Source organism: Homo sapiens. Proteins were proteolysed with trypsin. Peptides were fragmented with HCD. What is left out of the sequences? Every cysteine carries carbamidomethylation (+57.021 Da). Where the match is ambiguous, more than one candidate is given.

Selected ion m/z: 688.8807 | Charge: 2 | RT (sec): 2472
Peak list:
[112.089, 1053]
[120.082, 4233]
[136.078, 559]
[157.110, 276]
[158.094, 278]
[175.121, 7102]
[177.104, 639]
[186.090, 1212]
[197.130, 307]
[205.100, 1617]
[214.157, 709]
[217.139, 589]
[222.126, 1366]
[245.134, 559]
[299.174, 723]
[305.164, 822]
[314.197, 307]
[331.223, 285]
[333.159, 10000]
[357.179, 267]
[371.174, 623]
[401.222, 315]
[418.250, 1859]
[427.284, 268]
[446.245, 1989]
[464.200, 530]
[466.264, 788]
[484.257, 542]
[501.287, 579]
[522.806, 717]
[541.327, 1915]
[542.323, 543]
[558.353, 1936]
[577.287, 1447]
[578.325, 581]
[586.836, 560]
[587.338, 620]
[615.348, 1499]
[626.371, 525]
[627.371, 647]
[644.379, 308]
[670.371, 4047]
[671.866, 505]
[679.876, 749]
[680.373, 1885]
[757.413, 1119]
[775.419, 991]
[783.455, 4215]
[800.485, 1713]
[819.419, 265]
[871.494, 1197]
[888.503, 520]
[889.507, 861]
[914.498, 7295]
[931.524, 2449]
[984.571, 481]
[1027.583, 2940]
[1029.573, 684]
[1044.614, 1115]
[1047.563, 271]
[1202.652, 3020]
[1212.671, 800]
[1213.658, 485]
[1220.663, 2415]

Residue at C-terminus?
It is arginine (R).

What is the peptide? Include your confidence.
FGQIMIENLRR
Chance of being right: 99%

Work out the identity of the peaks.
ion	m/z
b3+	333.16
y7-NH3+	914.50
y1+	175.12
imm. F	120.08
y6-NH3+	783.46
y5-NH3+	670.37
b10+	1202.65
y8-NH3+	1027.58
y7+	931.52
b4+	446.25
y4+	558.35
y4-NH3+	541.33
precursor-NH3++	680.37
a4+	418.25
y6+	800.49
b2+	205.10
y10++	615.35
b5+	577.29
internal GQ	186.09
y8+	1044.61
imm. R-NH3	112.09
a3+	305.16
y10-NH3+	1212.67
y7++	466.26
precursor-H2O++	679.88
internal GQI	299.17
y8++	522.81
a2+	177.10
y9++ 13C	587.34
internal IM-CO	217.14
y9-NH3++	578.33
y9++	586.84
internal IM	245.13
y2-NH3+	314.20
y2+	331.22
y1-NH3+	158.09
y1-H2O+	157.11
y3-NH3+	427.28
internal IEN	357.18
b7+	819.42

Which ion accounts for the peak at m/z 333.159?
Ion: b3+. m/z: 333.159. Corresponds to the first 3 residues (FGQ), charge 1+.

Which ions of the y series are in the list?
y1, y2, y4, y6, y7, y8, y9 and y10.